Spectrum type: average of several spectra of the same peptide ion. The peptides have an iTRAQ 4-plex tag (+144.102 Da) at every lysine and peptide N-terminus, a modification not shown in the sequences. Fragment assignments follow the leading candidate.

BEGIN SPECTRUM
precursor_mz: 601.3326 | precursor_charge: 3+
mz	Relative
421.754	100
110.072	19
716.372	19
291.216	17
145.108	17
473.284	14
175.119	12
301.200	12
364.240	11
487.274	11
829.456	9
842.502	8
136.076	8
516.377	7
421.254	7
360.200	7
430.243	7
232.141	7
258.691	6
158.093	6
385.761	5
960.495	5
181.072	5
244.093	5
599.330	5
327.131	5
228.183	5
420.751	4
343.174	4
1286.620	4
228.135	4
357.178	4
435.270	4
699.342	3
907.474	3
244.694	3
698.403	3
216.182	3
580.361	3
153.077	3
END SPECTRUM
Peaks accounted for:
- y1, 175.119
- y2, 232.141
- y3, 360.200
- y4, 473.284
- y6, 716.372
- y7, 829.456
- y8, 960.495
- y11, 1286.620
- b2, 516.377
- b2++, 258.691
- b4++, 364.240
- b5, 842.502
- b5++, 421.754
- b6++, 487.274
- y1-NH3, 158.093
- y3-NH3, 343.174
- y6-NH3, 699.342
- a1, 216.182
- int. LN, 228.135
- int. NE, 244.093
- int. PND, 327.131
- int. LNE, 357.178
- int. KPND, 599.330
- cleaved tag, 145.108
Call: VKPNDMLNELQGR
Certainty: high, 99%
Elemental formula: C71[13C]6H132N22[15N]2O23S; Monoisotopic mass: 1800.9760 Da; Intensity explained: 71%; Residues the ladder does not order: V1-K2, P3-N4, N8-E9

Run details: Material from Plasmodium falciparum was analysed. Fragmentation | HCD.